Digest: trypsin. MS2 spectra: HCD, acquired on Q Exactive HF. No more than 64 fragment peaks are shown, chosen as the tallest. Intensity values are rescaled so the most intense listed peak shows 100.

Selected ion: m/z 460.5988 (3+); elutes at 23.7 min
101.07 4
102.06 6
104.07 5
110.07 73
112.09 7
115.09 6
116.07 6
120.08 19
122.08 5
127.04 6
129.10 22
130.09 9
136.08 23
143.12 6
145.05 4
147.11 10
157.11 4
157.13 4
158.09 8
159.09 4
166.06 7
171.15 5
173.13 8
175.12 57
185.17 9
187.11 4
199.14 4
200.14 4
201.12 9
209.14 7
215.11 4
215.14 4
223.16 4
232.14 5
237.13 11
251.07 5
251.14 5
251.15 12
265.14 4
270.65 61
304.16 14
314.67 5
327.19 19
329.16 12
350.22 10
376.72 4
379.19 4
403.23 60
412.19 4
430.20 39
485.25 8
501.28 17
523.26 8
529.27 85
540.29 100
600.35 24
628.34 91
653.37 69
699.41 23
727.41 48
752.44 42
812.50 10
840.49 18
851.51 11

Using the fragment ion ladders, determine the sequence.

At charge 3+, a precursor m/z of 460.5988 gives a neutral mass of 1378.775 Da.

y series, read from the C-terminus, beginning at water plus a proton (19.018):
y1 175.12: +156.10 = R
y2 304.16: +129.04 = a mass that would fit E
y3 403.23: +99.07 = V
y4 540.29: +137.06 = H
y5 653.37: +113.08 = L/I
y6 752.44: +99.07 = V
y7 851.51: +99.07 = V
Subtracting the last y ion from MH+: 528.27 = a stretch that the mass alone does not identify

b ladder, starting at 1.007 for a proton, read from the N-terminus:
b? 329.16: +328.15 = a stretch that the mass alone does not identify
b? 430.20: +101.04 = T
b? 529.27: +99.07 = V
b? 628.34: +99.07 = V
b? 727.41: +99.07 = V
b? 840.49: +113.08 = L/I

Putting the steps together: <328.15>TVVVLHV<129.04>R. This is not a full sequence. L = Leu or Ile.

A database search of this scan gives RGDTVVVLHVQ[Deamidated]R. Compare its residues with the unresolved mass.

Gap 328.15 -> RGD (328.150)
Gap 129.04 -> Q[Deamidated] (129.043)
Calculated mass 1378.768 Da; observed 1378.775 Da.

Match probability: 99%
Identified fragments: [(540.29, "y4"), (628.34, "b6"), (529.27, "b5"), (110.07, "immonium H"), (653.37, "y5"), (270.65, "y4^2"), (403.23, "y3"), (175.12, "y1"), (727.41, "b7"), (752.44, "y6"), (430.20, "b4"), (600.35, "a6"), (699.41, "a7"), (327.19, "y5^2"), (840.49, "b8"), (501.28, "a5"), (304.16, "y2"), (329.16, "b3"), (251.15, "LH internal"), (237.13, "HV internal"), (851.51, "y7"), (812.50, "a8"), (350.22, "VLH internal"), (201.12, "TV internal"), (173.13, "TV-28 internal"), (523.26, "y4-17"), (158.09, "y1-17"), (112.09, "immonium R-17"), (209.14, "HV-28 internal"), (314.67, "b6^2"), (171.15, "VV-28 internal"), (376.72, "y6^2"), (412.19, "b4-18"), (199.14, "VV internal"), (157.11, "y1-18"), (223.16, "LH-28 internal"), (265.14, "b5^2")]